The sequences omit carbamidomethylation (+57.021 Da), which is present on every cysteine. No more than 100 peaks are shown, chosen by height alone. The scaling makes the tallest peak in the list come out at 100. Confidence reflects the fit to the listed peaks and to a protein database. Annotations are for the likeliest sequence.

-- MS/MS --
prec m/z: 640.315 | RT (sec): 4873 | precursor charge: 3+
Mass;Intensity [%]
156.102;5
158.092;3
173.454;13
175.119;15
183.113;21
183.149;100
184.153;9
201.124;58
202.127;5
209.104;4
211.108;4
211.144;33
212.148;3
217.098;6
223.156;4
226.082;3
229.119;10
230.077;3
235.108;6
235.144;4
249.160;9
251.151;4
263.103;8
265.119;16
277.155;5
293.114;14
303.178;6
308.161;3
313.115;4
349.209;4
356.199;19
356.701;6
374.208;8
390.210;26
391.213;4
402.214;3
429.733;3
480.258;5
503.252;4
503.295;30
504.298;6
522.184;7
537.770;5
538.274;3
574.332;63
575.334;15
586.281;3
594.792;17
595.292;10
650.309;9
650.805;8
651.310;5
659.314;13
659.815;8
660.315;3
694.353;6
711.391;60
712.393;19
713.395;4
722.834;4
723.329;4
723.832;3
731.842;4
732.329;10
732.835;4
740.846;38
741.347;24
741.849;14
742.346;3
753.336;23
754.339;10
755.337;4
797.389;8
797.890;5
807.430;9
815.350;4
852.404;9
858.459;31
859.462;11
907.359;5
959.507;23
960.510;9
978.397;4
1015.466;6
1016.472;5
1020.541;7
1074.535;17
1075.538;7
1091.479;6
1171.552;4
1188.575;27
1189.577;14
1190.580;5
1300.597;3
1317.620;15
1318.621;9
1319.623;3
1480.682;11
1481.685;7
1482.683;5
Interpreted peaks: 175.12 y1, 303.18 y2, 390.21 y3, 503.30 y4, 574.33 y5, 711.39 y6, 356.20 y6^2, 858.46 y7, 429.73 y7^2, 959.51 y8, 480.26 y8^2, 1074.54 y9, 537.77 y9^2, 1188.58 y10, 594.79 y10^2, 1317.62 y11, 659.31 y11^2, 1480.68 y12, 740.85 y12^2, 797.39 y13^2, 229.12 b2, 158.09 y1-NH3, 1171.55 y10-NH3, 586.28 y10-NH3^2, 1300.60 y11-NH3, 650.31 y11-H2O^2, 731.84 y12-H2O^2, 732.33 y12-NH3^2, 211.11 b2-H2O, 308.16 b3-H2O, 201.12 a2, 183.15 PI-CO internal, 209.10 HA internal, 211.14 PI internal, 230.08 ND internal, 249.16 IY-CO internal, 265.12 YE-CO internal, 277.16 IY internal, 293.11 YE internal, 374.21 PIY internal, 503.25 PIYE internal, 522.18 YEND internal, 184.15 PI-CO internal+i, 202.13 a2+i, 212.15 PI internal+i, 356.70 y6^2+i, 391.21 y3+i, 504.30 y4+i, 538.27 y9^2+i, 575.33 y5+i, 595.29 y10^2+i, 650.81 y11-H2O^2+i, 651.31 y11-H2O^2+2i, 659.82 y11^2+i, 660.32 y11^2+2i, 712.39 y6+i, 713.40 y6+2i, 732.84 y12-NH3^2+i, 741.35 y12^2+i, 741.85 y12^2+2i, 742.35 y12^2+3i, 797.89 y13^2+i, 859.46 y7+i, 960.51 y8+i, 1075.54 y9+i, 1189.58 y10+i, 1190.58 y10+2i, 1318.62 y11+i, 1319.62 y11+2i, 1481.69 y12+i, 1482.68 y12+2i
Leading candidate: EVPIYENDTFHALSQR (99%)
Elemental formula: C85H127N23O28
From protein: phosphoribosylglycinamide formyltransferase 1 (purN, D5RFG8)
Position in protein: 154-169
Taxon: Fusobacterium nucleatum
Neutral mass: 1917.923 Da

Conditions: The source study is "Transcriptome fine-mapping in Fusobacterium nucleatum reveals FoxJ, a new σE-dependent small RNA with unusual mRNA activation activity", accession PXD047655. Source organism: Fusobacterium nucleatum subsp. nucleatum ATCC 23726. Experimental condition: strain: ATCC 23726; material: cells; genome: NZ_CP028109.1. Digested with trypsin. Recorded with HCD fragmentation (instrument: Orbitrap Fusion).